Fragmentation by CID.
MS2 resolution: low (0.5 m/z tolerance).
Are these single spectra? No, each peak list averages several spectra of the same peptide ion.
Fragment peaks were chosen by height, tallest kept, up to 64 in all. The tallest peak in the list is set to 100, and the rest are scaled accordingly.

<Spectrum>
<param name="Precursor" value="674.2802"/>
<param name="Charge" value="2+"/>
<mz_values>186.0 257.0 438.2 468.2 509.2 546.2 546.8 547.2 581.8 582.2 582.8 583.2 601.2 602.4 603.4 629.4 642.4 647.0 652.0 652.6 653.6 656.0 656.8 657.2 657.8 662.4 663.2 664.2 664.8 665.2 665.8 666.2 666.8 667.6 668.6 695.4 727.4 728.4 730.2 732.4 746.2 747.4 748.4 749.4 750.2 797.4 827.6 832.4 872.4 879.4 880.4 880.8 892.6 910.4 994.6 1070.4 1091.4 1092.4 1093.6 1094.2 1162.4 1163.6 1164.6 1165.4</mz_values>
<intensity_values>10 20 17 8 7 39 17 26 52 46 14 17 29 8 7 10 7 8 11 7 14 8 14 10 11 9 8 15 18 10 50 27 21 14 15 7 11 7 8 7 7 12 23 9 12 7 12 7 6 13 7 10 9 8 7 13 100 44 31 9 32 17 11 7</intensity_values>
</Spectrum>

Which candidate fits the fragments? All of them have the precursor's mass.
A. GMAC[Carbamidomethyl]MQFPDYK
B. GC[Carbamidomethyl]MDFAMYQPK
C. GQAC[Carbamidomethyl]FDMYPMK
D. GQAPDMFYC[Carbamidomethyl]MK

D
The b and y ion matches total 1 for A, 1 for B, 7 for C and 14 for D.

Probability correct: 99%
Annotated peaks: {"b2": 186.0, "b3": 257.0, "y3": 438.2, "y8++": 546.2, "y9++": 581.8, "y4": 601.2, "b7-NH3 or y5-H2O": 730.2, "b7": 747.4, "y5": 748.4, "y5 13C": 749.4, "y6": 879.4, "y6 13C": 880.4, "b8": 910.4, "b9": 1070.4, "y8": 1091.4, "y8 13C": 1092.4, "y9": 1162.4, "y9 13C": 1163.6}